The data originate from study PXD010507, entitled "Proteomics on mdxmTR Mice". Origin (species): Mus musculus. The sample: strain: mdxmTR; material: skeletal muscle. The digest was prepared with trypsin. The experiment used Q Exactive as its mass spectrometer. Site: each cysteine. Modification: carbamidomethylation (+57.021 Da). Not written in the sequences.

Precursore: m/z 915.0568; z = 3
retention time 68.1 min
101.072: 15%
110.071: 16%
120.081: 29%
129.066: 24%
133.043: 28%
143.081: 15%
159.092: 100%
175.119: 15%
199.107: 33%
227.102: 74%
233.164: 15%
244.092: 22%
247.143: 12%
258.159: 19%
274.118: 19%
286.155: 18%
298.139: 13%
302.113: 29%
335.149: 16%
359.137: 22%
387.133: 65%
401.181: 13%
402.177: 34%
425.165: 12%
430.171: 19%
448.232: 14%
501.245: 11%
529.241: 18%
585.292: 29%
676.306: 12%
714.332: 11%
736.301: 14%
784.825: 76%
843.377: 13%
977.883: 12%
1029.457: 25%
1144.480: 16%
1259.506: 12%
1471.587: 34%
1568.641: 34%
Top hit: GADWVFIPECPPDDDWEEHLCR
Certainty: secure
Modified residues: only the fixed ones
Chemical formula: C121H167N31O39S2
Monoisotopic mass: 2742.1479 Da
Share of listed intensity explained: 94%
Cleavages seen: 17 of 21
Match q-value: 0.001
Protein: ATP-dependent 6-phosphofructokinase, muscle type (Pfkm, P47857)
Neutral mass: 2742.149 Da
Termini: one end was not made by the enzyme
Identified fragments: 159.09 (immonium W); 784.83 (y12++); 227.10 (int(PE)); 387.13 (int(PEC)); 1568.64 (y12); 402.18 (a4); 1471.59 (y11); 199.11 (int(PE-CO)); 302.11 (int(DW)); 585.29 (y4); 120.08 (immonium F); 133.04 (immonium C(cam)); 1029.46 (y7); 129.07 (b2); 244.09 (b3); 430.17 (b4); 258.16 (int(WV-CO)); 274.12 (int(DW-CO)); 529.24 (b5); 286.16 (int(WV)); 110.07 (immonium H); 335.15 (y2); 1144.48 (y8); 101.07 (a2); 175.12 (y1); 736.30 (y11++); 448.23 (y3); 401.18 (int(DWV)); 843.38 (y6); 977.88 (y15++); 247.14 (int(VF)); 425.17 (int(PPDD)); 1259.51 (y9); 676.31 (b6); 714.33 (y5); 501.25 (a5)